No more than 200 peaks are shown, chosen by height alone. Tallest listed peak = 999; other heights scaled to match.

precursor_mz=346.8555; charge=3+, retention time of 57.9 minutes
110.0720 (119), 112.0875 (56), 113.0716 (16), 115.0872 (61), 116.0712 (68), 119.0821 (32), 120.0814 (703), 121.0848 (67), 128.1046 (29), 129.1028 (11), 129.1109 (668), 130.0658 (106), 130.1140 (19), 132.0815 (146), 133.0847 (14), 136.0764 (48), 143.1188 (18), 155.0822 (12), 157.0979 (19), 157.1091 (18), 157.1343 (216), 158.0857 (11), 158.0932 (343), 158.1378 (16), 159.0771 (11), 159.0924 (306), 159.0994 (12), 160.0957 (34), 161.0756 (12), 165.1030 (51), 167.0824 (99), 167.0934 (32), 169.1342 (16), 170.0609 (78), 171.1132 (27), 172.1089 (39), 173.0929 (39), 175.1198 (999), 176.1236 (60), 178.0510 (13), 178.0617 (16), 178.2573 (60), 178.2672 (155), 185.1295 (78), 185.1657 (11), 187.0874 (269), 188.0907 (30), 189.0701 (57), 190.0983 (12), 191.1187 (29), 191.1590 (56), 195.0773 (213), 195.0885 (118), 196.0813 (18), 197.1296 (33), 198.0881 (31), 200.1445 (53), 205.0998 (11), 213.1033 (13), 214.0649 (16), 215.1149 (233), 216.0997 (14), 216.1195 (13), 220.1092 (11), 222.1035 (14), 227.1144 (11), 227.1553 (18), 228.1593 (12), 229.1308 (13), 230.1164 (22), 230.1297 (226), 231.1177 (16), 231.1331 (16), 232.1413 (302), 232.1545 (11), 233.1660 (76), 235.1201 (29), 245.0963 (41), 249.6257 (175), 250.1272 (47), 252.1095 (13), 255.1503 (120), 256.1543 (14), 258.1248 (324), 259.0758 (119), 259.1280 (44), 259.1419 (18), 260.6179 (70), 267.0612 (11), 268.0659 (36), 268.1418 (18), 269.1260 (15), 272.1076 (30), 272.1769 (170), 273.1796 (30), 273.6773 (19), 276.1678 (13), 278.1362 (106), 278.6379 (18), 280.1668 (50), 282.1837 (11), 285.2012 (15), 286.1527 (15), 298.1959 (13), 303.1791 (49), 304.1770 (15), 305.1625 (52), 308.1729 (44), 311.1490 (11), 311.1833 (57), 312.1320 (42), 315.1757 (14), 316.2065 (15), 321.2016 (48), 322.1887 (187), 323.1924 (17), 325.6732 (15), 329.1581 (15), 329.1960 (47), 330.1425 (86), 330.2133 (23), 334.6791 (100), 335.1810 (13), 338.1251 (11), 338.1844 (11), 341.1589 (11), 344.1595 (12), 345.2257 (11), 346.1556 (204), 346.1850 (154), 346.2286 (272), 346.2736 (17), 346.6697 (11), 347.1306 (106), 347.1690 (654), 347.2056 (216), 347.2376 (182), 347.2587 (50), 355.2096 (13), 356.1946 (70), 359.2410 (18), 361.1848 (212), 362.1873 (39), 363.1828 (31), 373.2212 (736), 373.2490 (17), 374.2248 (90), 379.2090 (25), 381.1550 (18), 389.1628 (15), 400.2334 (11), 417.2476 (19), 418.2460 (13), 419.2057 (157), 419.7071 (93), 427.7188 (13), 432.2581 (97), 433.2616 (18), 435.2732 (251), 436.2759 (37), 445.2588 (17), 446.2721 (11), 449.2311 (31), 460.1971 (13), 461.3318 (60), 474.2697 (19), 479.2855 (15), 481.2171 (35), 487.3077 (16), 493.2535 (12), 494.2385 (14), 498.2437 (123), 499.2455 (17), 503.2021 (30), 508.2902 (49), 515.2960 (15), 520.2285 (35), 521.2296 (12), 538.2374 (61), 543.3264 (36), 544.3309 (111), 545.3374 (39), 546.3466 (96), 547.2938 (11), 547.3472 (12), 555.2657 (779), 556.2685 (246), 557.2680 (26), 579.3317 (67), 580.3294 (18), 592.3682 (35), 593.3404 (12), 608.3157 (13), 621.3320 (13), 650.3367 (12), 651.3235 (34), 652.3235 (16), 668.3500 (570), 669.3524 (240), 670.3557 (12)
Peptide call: IAWLGHGER
How sure: almost certain, 99%
Elemental formula: C47H71N15O12; Calculated monoisotopic mass: 1037.5407 Da; Bond coverage: 6 of 8; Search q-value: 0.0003; Source protein: Urocanate hydratase (hutUch, Q2KDB7); Protein positions: 407-415; Species: Rhizobium etli; Measured neutral mass: 1037.545 Da
Fragment assignments:
- imm(H), 110.0720
- imm(R-NH3), 112.0875
- y1-H2O, 157.1091
- a2, 157.1343
- y1-NH3, 158.0932
- a2 M+1, 158.1378
- imm(W), 159.0924
- imm(W) M+1, 160.0957
- y1, 175.1198
- y1 M+1, 176.1236
- b2, 185.1295
- y4^2+, 249.6257
- y4^2+ M+1, 250.1272
- int(GHG), 252.1095
- y5^2+, 278.1362
- y5^2+ M+1, 278.6379
- y2-H2O, 286.1527
- int(LGH), 308.1729
- y6-H2O^2+, 325.6732
- y6^2+, 334.6791
- y6^2+ M+1, 335.1810
- y3-NH3, 344.1595
- y3, 361.1848
- y3 M+1, 362.1873
- int(GHGE), 381.1550
- y7-NH3^2+, 419.2057
- y7-NH3^2+ M+1, 419.7071
- y7^2+, 427.7188
- y4-NH3, 481.2171
- y4, 498.2437
- y4 M+1, 499.2455
- y5-NH3, 538.2374
- y5, 555.2657
- y5 M+1, 556.2685
- y5 M+2, 557.2680
- y6-H2O, 650.3367
- y6-NH3, 651.3235
- y6-NH3 M+1, 652.3235
- y6, 668.3500
- y6 M+1, 669.3524
- y6 M+2, 670.3557

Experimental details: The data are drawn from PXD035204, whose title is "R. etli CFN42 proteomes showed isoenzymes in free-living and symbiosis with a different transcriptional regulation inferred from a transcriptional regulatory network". The sample analysed here came from Rhizobium etli CFN 42. Conditions of this sample: strain: CFN42; material: bacteroids from root nodules; setting: symbiosis with Phaseolus vulgaris; time: 18 days post-inoculation. Protein digestion was performed with trypsin. MS/MS on LTQ, fragmentation by HCD.